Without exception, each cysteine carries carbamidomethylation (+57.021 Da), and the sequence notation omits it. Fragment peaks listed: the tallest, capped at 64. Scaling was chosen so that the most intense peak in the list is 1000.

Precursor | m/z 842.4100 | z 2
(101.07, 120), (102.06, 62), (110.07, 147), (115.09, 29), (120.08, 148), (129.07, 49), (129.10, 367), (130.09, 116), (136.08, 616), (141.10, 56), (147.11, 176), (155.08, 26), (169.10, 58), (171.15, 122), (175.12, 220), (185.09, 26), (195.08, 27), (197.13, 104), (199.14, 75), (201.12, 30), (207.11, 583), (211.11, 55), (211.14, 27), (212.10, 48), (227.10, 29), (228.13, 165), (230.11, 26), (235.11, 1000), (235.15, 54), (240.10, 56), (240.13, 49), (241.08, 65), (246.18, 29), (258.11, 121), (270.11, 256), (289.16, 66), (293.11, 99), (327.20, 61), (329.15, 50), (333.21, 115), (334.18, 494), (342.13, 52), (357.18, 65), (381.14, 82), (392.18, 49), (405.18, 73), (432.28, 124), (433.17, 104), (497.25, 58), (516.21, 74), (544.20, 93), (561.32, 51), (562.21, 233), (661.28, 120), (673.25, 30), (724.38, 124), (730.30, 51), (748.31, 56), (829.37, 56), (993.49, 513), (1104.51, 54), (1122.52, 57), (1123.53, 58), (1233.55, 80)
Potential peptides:
1) AYVVQ(+0.98)EPGDYEVSVK, probability 0.99
Modifications: deamidation on Q5 | Elemental formula: C76H114N16O27 | Calculated monoisotopic mass: 1682.8039 Da | Precursor error: +0.9 ppm | Taxon: Homo sapiens | Measured neutral mass: 1682.805 Da | Residues the ladder does not order: A1-Y2, V4-Q5, P7-D9
Fragment assignments: 235.11 b2 | 136.08 imm. Y | 207.11 a2 | 993.49 y9 | 334.18 b3 | 129.10 y1-H2O | 270.11 int. PGD | 562.21 int. PGDYE | 147.11 y1 | 432.28 y4 | 724.38 y6 | 171.15 int. VV-CO | 661.28 int. PGDYEV | 130.09 y1-NH3 | 333.21 y3 | 433.17 int. PGDY | 293.11 int. YE | 199.14 int. VV | 102.06 imm. E | 497.25 y9 2+ | 1123.53 y10 M+1 | 1122.52 y10 | 1104.51 y10-H2O | 561.32 y5 | 392.18 int. YEV | 227.10 int. EP | 246.18 y2 | 155.08 int. PG

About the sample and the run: Organism(s): Homo sapiens. Conditions of this sample: material: peripheral blood mononuclear cells; treatment: inflammatory stimulation; extract: nuclear proteins; method: Q Exactive LC-MS/MS. Fragmentation: HCD.